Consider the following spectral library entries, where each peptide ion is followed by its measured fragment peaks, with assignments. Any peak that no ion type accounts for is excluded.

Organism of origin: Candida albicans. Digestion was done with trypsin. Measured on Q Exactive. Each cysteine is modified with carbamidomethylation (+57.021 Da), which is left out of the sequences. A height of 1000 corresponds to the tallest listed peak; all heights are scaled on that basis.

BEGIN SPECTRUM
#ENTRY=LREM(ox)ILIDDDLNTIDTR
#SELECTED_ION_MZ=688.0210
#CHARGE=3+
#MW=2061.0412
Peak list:
mz: 276.166 | i: 486 | ann: y(2); mz: 391.192 | i: 147 | ann: y(3); mz: 546.275 | i: 154 | ann: b(4); mz: 588.294 | i: 258 | ann: y(5)-NH3; mz: 605.325 | i: 280 | ann: y(5); mz: 659.354 | i: 646 | ann: b(5); mz: 702.334 | i: 897 | ann: y(6)-NH3; mz: 719.370 | i: 624 | ann: y(6); mz: 720.352 | i: 188 | ann: b(12)-H2O(2+); mz: 772.441 | i: 1000 | ann: b(6)
mz: 832.460 | i: 154 | ann: y(7); mz: 1115.565 | i: 160 | ann: b(9); mz: 1177.530 | i: 291 | ann: y(10); mz: 1230.604 | i: 724 | ann: b(10); mz: 1290.605 | i: 209 | ann: y(11)
END SPECTRUM
Reliability: 99%

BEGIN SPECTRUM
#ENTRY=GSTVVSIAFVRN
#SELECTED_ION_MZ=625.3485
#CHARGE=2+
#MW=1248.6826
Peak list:
mz: 120.081 | i: 215 | ann: immonium F; mz: 173.128 | i: 104 | ann: int TV-CO; mz: 183.113 | i: 53 | ann: int TV-H2O; mz: 201.124 | i: 103 | ann: int TV; mz: 228.098 | i: 321 | ann: b(3)-H2O; mz: 246.109 | i: 57 | ann: b(3); mz: 272.134 | i: 34 | ann: y(2)-NH3; mz: 289.162 | i: 44 | ann: y(2); mz: 317.182 | i: 54 | ann: a(4); mz: 327.165 | i: 242 | ann: b(4)-H2O
mz: 345.178 | i: 96 | ann: b(4); mz: 388.232 | i: 30 | ann: y(3); mz: 426.235 | i: 33 | ann: b(5)-H2O; mz: 535.299 | i: 172 | ann: y(4); mz: 544.323 | i: 198 | ann: y(10)-H2O(2+); mz: 589.304 | i: 78 | ann: y(5)-NH3; mz: 606.335 | i: 355 | ann: y(5); mz: 719.418 | i: 225 | ann: y(6); mz: 789.418 | i: 108 | ann: y(7)-NH3; mz: 806.452 | i: 1000 | ann: y(7)
mz: 888.499 | i: 105 | ann: y(8)-NH3; mz: 905.519 | i: 813 | ann: y(8); mz: 1004.580 | i: 101 | ann: y(9)
END SPECTRUM
Reliability: 99%

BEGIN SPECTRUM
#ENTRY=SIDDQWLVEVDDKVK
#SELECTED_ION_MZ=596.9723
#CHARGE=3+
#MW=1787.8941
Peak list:
mz: 129.102 | i: 407 | ann: y(1)-H2O; mz: 130.086 | i: 70 | ann: y(1)-NH3; mz: 147.113 | i: 73 | ann: y(1); mz: 173.129 | i: 1000 | ann: a(2); mz: 183.113 | i: 55 | ann: b(2)-H2O; mz: 201.123 | i: 296 | ann: b(2); mz: 231.061 | i: 52 | ann: int DD; mz: 244.094 | i: 87 | ann: int DQ; mz: 359.121 | i: 242 | ann: int DDQ; mz: 374.278 | i: 70 | ann: y(3)
mz: 458.223 | i: 86 | ann: int VDDK; mz: 489.306 | i: 58 | ann: y(4); mz: 545.199 | i: 150 | ann: int DDQW; mz: 604.334 | i: 126 | ann: y(5); mz: 703.390 | i: 323 | ann: y(6); mz: 814.427 | i: 156 | ann: y(7)-H2O; mz: 832.442 | i: 500 | ann: y(7); mz: 931.509 | i: 650 | ann: y(8); mz: 1044.601 | i: 335 | ann: y(9); mz: 1230.681 | i: 189 | ann: y(10)
END SPECTRUM
Reliability: 99%

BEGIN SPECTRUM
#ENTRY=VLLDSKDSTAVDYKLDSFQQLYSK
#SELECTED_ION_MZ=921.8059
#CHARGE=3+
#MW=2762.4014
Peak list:
mz: 213.160 | i: 574 | ann: b(2); mz: 216.135 | i: 114 | ann: y(2)-H2O; mz: 234.145 | i: 266 | ann: y(2); mz: 292.166 | i: 102 | ann: int YK; mz: 326.245 | i: 66 | ann: b(3); mz: 397.209 | i: 340 | ann: y(3); mz: 441.271 | i: 69 | ann: b(4); mz: 510.296 | i: 250 | ann: y(4); mz: 621.331 | i: 72 | ann: y(5)-NH3; mz: 638.351 | i: 96 | ann: y(5)
mz: 766.412 | i: 150 | ann: y(6); mz: 771.430 | i: 151 | ann: b(7); mz: 858.456 | i: 63 | ann: b(8); mz: 913.472 | i: 107 | ann: y(7); mz: 917.463 | i: 116 | ann: b(17)-NH3(2+); mz: 1000.509 | i: 499 | ann: y(8); mz: 1012.526 | i: 72 | ann: b(10)-H2O; mz: 1030.540 | i: 183 | ann: b(10); mz: 1097.543 | i: 101 | ann: y(9)-H2O; mz: 1115.536 | i: 786 | ann: y(9)
mz: 1119.056 | i: 105 | ann: b(20)-NH3(2+); mz: 1129.609 | i: 133 | ann: b(11); mz: 1210.595 | i: 115 | ann: y(10)-H2O; mz: 1211.581 | i: 128 | ann: y(10)-NH3; mz: 1228.623 | i: 1000 | ann: y(10); mz: 1244.642 | i: 426 | ann: b(12); mz: 1276.129 | i: 152 | ann: y(22)(2+); mz: 1356.714 | i: 517 | ann: y(11); mz: 1407.698 | i: 106 | ann: b(13); mz: 1519.773 | i: 639 | ann: y(12)
mz: 1634.816 | i: 207 | ann: y(13); mz: 1733.866 | i: 68 | ann: y(14); mz: 2108.020 | i: 393 | ann: y(18); mz: 2323.159 | i: 343 | ann: y(20); mz: 2438.201 | i: 382 | ann: y(21); mz: 2551.273 | i: 845 | ann: y(22); mz: 2664.344 | i: 182 | ann: y(23); mz: 2763.399 | i: 757 | ann: parent
END SPECTRUM
Reliability: 99%